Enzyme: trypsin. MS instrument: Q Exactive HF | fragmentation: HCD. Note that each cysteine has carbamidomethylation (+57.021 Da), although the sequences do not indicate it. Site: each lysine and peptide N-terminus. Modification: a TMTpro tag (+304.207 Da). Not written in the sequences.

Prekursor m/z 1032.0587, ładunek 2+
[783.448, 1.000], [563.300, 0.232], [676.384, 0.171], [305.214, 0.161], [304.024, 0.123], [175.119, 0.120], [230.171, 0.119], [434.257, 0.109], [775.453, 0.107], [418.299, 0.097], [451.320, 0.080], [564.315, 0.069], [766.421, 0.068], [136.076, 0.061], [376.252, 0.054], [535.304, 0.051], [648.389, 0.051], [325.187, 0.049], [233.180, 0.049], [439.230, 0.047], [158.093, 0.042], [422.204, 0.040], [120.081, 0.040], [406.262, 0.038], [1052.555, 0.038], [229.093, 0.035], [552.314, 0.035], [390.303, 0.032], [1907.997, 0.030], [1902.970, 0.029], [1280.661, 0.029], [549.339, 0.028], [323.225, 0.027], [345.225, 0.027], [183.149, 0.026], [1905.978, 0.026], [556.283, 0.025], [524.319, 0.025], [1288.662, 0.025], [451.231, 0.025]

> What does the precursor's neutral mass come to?
The value is 2062.103 Da, the product of (m/z − 1.00728) and 2.

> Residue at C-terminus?
The residue is arginine (R).

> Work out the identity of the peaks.
y1 +R 175.119
y3 +LG 345.225
y7 783.448
y11 1288.662
b1 +E 434.257
b2 +E 563.300
b3 +I 676.384
b4 +V 775.453
b6 +YN 1052.555
b8 +LD 1280.661
y1-NH3 158.093
y5-NH3 556.283
y7-NH3 766.421
a1 406.262
a2 535.304
a3 648.389
internal-NN 229.093
internal-PLN 325.187
internal-PLNN 439.230
internal-PLNNL 552.314
Y immonium 136.076
cleaved tag 305.214

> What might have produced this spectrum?
EEIVYNLDPLNNLGR
Confidence in the match: 0.99

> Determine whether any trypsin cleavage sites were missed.
Zero.

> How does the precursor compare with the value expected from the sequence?
The m/z calculates to 1032.0583, so the error is +0.4 ppm.

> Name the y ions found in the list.
y1, y3, y7 and y11.

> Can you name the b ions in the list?
b1, b2, b3, b4, b6 and b8.